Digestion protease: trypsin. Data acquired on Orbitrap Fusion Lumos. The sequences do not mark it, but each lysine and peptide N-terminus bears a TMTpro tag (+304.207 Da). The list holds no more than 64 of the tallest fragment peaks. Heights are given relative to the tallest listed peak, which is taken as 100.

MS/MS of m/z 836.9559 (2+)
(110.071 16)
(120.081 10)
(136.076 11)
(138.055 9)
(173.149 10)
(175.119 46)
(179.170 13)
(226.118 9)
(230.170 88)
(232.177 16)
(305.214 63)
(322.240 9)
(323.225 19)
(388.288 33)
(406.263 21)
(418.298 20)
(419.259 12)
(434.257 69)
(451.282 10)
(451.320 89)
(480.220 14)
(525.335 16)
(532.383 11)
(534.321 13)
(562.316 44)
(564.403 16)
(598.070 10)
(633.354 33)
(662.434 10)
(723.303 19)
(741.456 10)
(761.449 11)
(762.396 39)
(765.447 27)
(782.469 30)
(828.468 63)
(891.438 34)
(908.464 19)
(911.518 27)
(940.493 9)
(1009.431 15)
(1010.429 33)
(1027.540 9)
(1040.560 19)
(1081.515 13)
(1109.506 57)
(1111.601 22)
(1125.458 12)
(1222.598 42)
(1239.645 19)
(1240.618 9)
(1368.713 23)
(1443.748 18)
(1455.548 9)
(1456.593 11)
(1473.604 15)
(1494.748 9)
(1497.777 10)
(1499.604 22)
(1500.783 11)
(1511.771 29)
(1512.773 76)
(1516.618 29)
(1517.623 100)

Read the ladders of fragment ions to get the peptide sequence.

The precursor has m/z 836.9559 and charge 2+, which gives a neutral mass of 1671.897 Da.

y ladder as read from the C-terminus, with water plus a proton (19.018) as the base:
y1 451.320: +432.302 = K(+304.21)
y2 564.403: +113.083 = L/I
y(n) 782.469: +218.066 = a gap that could be A + M(+15.99), or M + S
y(n) 911.518: +129.049 = E
y(n) 1040.560: +129.042 = E
y(n) 1111.601: +71.041 = A
y(n) 1239.645: +128.044 = Q
Remaining mass between the last y ion and MH+: 433.26 = E with the terminal +304.21

b-ion ladder, read starting at the N-terminus, from a single proton (1.007):
b1 434.257: +433.250 = E with the terminal +304.21
b2 562.316: +128.059 = Q
b3 633.354: +71.038 = A
b4 762.396: +129.042 = E
b5 891.438: +129.042 = E
b(n) 1109.506: +218.068 = a gap that could be A + M(+15.99), or M + S
b(n) 1222.598: +113.092 = L/I
Step from the last b ion to MH+ less water: 432.30 = K(+304.21)

Putting the steps together: EQAEE{218.068}LK. This is not a full sequence. Each L may be isoleucine.

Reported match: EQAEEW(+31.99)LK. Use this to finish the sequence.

218.068 = W(+31.99) (calculated 218.069)
Its calculated mass is 1671.896 Da, and the precursor gives 1671.897.

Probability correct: 90%
Assignments:
whole tag: 305.214
a1: 406.263
b1: 434.257
y1: 451.320
a2: 534.321
b2: 562.316
y2: 564.403
b3: 633.354
b4: 762.396
y3-NH3: 765.447
y3: 782.469
b5: 891.438
y4: 911.518
y5: 1040.560
a6: 1081.515
b6: 1109.506
y6: 1111.601
b7: 1222.598
y7: 1239.645